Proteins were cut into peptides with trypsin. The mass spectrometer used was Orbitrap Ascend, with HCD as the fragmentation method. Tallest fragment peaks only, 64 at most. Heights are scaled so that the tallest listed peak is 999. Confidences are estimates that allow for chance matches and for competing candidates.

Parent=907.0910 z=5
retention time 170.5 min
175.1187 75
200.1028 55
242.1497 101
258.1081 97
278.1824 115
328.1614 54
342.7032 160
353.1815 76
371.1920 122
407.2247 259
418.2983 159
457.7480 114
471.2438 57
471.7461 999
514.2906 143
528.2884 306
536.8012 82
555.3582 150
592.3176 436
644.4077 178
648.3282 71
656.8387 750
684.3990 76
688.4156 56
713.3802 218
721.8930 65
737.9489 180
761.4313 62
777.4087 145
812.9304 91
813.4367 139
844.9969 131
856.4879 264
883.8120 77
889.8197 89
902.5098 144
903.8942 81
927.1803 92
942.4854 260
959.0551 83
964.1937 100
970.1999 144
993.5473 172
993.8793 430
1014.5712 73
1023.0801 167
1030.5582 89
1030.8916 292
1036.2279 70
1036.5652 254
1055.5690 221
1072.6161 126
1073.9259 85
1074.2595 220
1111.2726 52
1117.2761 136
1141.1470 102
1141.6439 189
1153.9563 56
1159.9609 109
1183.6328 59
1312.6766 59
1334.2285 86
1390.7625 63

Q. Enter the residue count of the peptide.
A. 34 residues.

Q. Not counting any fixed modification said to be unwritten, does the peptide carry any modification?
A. Yes, it carries a TMTpro tag on the N-terminus and a TMTpro tag on K26.

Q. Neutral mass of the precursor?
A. 4530.419 Da, i.e. (m/z − 1.00728) × 5.

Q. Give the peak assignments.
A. 175.12 y1 +R, 644.41 y6, 856.49 y8 +PD, 688.42 y10++ +SK(tmtpro), 737.95 y11++ +V, 845.00 y13++ +VD, 902.51 y14++ +D, 959.06 y15++ +I, 1023.08 y16++ +Q, 1072.62 y17++ +V, 1141.15 y18++ +H, 927.18 y22+++, 993.55 y24+++ +AQ, 1036.23 y25+++ +Q, 1073.93 y26+++ +L, 418.30 b1 +(tmtpro)-L, 555.36 b2 +H, 278.18 b2++, 684.40 b3 +E, 342.70 b3++, 813.44 b4 +E, 407.22 b4++, 942.49 b5 +E, 471.75 b5++, 1055.57 b6 +I, 528.29 b6++, 1183.63 b7 +Q, 592.32 b7++, 1312.68 b8 +E, 656.84 b8++, 713.38 b9++ +L, 777.41 b10++ +Q, 812.93 b11++ +A, 1014.57 y16-NH3++, 648.33 b8-NH3++, 200.10 internal QA, 242.15 internal IQ, 258.11 internal QE, 328.16 internal QAQ, 353.18 internal EIQ-H2O, 371.19 internal EIQ, 993.88 y24+++ M+1, 1074.26 y26+++ M+1, 1141.64 y18++ M+1

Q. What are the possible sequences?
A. (tmtpro)-LHEEEIQELQAQIQEQHVQIDVDVSK(tmtpro)PDLTAALR (99%)

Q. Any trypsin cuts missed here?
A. There are none.

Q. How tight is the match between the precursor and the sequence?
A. Since the calculated m/z is 907.0916, the error works out to -0.6 ppm.

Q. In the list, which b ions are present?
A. b1, b2, b3, b4, b5, b6, b7, b8, b9, b10 and b11.